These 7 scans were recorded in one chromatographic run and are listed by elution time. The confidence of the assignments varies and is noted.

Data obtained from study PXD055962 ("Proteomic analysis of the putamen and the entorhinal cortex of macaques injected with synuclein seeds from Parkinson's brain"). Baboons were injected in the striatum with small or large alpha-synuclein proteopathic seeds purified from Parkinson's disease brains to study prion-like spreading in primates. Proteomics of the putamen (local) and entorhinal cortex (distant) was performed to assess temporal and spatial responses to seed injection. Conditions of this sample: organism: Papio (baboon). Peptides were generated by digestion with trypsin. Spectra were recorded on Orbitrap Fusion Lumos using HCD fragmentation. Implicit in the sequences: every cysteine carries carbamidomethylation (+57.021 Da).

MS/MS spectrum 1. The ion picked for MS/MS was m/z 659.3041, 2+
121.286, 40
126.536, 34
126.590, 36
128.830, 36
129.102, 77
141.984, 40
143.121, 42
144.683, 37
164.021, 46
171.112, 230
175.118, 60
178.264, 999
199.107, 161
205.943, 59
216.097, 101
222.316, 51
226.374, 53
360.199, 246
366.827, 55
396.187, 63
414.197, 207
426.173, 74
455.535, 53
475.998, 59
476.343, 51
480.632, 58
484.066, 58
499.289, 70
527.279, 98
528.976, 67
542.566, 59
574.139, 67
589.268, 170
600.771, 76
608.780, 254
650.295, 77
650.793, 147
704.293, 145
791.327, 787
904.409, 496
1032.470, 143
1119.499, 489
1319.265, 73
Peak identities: 360.199: y3 | 589.268: y5 | 704.293: y6 | 791.327: y7 | 904.409: y8 | 1032.470: y9 | 1119.499: y10 | 608.780: y11 2+ | 199.107: b2 | 414.197: b4 | 527.279: b5 | 396.187: b4-H2O | 171.112: a2 | 499.289: a5 | 650.295: precursor-H2O 2+ | 650.793: precursor-NH3 2+ | 216.097: int SQ
Candidate sequences: {"TPSQLSDNN(+0.98)GRQ": "95%"}
Modified residues: deamidation on N9

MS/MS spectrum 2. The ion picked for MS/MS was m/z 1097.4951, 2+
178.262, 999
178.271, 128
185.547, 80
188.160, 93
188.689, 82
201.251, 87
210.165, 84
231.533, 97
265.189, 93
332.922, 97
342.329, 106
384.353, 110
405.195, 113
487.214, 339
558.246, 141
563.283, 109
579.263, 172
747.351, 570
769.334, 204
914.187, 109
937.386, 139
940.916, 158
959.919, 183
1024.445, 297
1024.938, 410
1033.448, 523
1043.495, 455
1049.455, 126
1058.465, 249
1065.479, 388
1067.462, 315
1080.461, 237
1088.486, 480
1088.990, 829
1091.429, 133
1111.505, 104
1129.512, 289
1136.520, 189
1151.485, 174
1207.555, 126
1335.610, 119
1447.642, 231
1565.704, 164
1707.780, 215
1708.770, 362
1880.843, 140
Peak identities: nothing assigned
Candidate sequences: unidentified

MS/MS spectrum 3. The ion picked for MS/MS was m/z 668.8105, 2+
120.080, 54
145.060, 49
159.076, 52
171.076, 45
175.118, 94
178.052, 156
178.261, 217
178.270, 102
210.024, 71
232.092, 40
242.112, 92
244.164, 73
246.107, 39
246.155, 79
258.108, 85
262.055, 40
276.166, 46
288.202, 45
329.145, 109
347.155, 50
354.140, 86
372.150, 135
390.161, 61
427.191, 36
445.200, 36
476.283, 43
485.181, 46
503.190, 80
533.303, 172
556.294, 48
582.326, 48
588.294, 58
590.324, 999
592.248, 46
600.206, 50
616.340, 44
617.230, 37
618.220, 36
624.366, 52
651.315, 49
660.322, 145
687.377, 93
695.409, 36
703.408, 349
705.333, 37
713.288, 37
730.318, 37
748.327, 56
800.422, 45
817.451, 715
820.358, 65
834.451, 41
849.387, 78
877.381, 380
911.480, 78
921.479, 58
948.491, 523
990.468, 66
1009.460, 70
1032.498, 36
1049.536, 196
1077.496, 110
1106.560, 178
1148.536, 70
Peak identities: 175.118: y1 | 246.155: y2 | 592.248: y5 | 705.333: y6 | 820.358: y7 | 877.381: y8 | 990.468: y9 | 1077.496: y10 | 1148.536: y11 | 347.155: b4 | 171.076: b2-H2O | 242.112: b3-H2O | 329.145: b4-H2O
Candidate sequences: {"TSASIGS(+27.99)LCADAR": "90%"}
Modified residues: formylation on S7

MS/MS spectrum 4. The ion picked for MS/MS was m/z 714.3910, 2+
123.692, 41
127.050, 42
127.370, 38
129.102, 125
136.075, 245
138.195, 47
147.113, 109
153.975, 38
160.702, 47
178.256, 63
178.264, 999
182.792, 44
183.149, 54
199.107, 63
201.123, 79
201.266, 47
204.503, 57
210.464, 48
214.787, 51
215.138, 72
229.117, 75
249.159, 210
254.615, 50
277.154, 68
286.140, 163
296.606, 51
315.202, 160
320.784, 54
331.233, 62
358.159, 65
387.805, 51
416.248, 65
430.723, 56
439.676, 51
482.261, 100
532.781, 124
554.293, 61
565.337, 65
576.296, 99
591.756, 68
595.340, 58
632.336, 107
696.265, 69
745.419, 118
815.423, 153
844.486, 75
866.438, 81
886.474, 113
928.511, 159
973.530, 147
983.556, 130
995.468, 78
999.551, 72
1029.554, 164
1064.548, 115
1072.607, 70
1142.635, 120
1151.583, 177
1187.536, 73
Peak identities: 147.113: y1 | 315.202: y3 | 416.248: y4 | 815.423: y8 | 928.511: y9 | 1029.554: y10 | 1142.635: y11 | 286.140: b3 | 129.102: y1-H2O | 201.123: y2-NH3 | 482.261: b5-H2O | 595.340: b6-H2O
Candidate sequences: {"DGILTLANN(+0.98)VTPAK": "50%", "DGILTLAN(+0.98)NVTPAK": "45%"}
These differ only in where the modification sits.

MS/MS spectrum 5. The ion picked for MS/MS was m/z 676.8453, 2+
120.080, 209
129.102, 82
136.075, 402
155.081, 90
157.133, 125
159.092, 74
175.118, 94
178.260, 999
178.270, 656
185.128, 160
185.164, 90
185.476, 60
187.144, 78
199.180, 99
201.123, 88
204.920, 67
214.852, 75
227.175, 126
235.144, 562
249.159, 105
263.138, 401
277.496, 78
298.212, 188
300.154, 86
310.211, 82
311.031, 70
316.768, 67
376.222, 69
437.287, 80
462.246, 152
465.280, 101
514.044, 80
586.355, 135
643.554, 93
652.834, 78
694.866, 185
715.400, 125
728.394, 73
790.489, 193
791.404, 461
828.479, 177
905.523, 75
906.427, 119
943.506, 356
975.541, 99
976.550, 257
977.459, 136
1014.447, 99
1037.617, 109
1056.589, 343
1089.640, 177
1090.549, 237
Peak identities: 175.118: y1 | 791.404: y7 | 906.427: y8 | 977.459: y9 | 1090.549: y10 | 263.138: b2 | 376.222: b3 | 235.144: a2 | 300.154: int LAD | 120.080: imm(F) | 136.075: imm(Y)
Candidate sequences: {"YVLADPFN(+0.98)GISR": "70%"}

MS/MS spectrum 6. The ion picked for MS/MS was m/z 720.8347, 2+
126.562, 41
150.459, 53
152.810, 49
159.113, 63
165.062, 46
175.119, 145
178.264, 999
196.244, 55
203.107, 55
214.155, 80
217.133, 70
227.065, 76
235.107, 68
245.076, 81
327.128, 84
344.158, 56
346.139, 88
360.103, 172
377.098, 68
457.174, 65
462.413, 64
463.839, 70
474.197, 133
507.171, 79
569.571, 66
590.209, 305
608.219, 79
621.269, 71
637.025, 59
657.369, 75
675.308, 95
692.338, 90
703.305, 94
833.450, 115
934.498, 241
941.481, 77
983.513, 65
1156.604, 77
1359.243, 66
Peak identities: 175.119: y1 | 833.450: y7 | 934.498: y8 | 245.076: b2 | 360.103: b3 | 507.171: b4 | 608.219: b5 | 227.065: b2-H2O | 590.209: b5-H2O
Candidate sequences: {"(+27.99)-SEDFTLPAYVDR": "35%"}

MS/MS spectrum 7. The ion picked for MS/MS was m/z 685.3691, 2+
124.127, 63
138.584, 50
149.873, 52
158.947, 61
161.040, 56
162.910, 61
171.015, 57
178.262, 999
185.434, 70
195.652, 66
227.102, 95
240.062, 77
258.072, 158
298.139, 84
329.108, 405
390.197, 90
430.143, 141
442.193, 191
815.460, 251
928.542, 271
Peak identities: 390.197: y3 | 815.460: y7 | 928.542: y8 | 258.072: b2 | 329.108: b3 | 442.193: b4 | 240.062: b2-H2O
Candidate sequences: {"(+27.99)-DNALLAQLIQDK": "40%"}